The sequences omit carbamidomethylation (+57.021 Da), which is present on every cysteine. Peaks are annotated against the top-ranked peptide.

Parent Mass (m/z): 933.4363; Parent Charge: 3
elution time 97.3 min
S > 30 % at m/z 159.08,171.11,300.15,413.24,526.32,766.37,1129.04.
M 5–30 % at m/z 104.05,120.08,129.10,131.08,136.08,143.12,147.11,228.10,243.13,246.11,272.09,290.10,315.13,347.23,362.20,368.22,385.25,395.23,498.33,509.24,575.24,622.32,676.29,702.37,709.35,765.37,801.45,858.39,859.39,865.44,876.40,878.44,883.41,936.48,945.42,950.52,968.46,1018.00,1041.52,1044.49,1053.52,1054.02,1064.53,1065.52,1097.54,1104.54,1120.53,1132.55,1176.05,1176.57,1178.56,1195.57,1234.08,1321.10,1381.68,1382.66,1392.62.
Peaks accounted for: 104.05 -> imm M | 129.10 -> y(1)-H2O | 131.08 -> a(2) | 136.08 -> imm Y | 147.11 -> y(1) | 159.08 -> b(2) | 228.10 -> b(3)-H2O | 246.11 -> b(3) | 272.09 -> int SSD-H2O | 290.10 -> int SSD | 300.15 -> int VAE | 315.13 -> b(4)-H2O | 347.23 -> y(3) | 765.37 -> y(7) | 883.41 -> y(15) 2+ | 968.46 -> y(17) 2+ | 1018.00 -> y(18) 2+ | 1041.52 -> y(9) | 1053.52 -> y(19) 2+ | 1054.02 -> y(19) 2+ M+1 | 1132.55 -> y(21) 2+ | 1176.05 -> y(22) 2+ | 1178.56 -> y(10)
Plausible peptides:
1) SASSDSGTAVAVAECVQHYITAMDSLK | 99%
Mods: only the fixed ones
Intensity explained: 32%
Bonds covered: 13 of 26
From protein: Vacuolar protein sorting-associated protein 28 homolog (AXG93_4804s1130, A0A176VM22)
Residues: 159-185

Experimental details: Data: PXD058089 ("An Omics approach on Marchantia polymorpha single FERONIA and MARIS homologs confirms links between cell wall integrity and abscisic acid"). Taxon: Marchantia polymorpha. Digestion: trypsin. Measured on Q Exactive Plus (HCD).